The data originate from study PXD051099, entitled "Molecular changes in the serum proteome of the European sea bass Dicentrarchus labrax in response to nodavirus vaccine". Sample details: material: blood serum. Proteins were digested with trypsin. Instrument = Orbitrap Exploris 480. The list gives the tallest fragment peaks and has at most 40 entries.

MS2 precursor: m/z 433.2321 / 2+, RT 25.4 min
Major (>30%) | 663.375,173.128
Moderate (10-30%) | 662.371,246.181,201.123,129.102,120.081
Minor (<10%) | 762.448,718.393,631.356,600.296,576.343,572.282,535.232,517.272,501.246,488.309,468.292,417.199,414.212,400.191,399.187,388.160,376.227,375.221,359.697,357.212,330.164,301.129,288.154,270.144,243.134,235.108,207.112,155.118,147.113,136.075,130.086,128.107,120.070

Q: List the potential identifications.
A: FSYHIAK
Confidence: 99%

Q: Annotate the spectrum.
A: y_1+ 147.113, y_4+ 468.292, y_5+ 631.356, y_6+ 718.393, y_6++ 359.697, b_2+ 235.108, b_4+ 535.232, y_1-H2O+ 129.102, y_1-NH3+ 130.086, y_2-NH3+ 201.123, a_2+ 207.112, int SYH 388.160, int YHI 414.212, int SYHI 501.246, Imm-F 120.081, Imm-Y 136.075